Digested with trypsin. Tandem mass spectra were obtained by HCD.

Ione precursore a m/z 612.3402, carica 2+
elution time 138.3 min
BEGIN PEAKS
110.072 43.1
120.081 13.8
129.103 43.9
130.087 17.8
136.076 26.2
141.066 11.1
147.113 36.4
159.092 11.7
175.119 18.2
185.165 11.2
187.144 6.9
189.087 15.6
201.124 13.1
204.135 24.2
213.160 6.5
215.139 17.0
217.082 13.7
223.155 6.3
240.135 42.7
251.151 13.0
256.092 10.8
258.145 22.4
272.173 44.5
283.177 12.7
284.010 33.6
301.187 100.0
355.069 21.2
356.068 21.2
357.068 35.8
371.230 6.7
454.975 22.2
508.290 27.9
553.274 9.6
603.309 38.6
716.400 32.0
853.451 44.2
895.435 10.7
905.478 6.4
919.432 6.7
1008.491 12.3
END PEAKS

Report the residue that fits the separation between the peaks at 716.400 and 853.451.
The interval measures 137.051 and matches histidine (H), residue mass 137.059.

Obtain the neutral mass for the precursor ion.
1222.666 Da, where the mass equals 2 times (m/z − 1.00728).

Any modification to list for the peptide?
Yes, modified as follows: carbamylation on the N-terminus.

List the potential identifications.
[+43.0058]-TLLHLGSSAPGK
How sure: 99%

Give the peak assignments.
y1+ +K (147.113), y2+ +G (204.135), y3+ +P (301.187), y7+ (603.309), y8+ +L (716.400), y9+ +H (853.451), b2+ +[+43.0058]-TL (258.145), b3+ +L (371.230), b4+ +H (508.290), y1-H2O+ (129.103), y1-NH3+ (130.087), y3-H2O+ (283.177), b2-H2O+ (240.135), b9-H2O+ (905.478), int. LH-CO (223.155), int. LH (251.151), imm H (110.072)

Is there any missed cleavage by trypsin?
No missed cleavages.

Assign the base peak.
m/z 301.187 corresponds to y3+, i.e. the last 3 residues (PGK), charge 1+.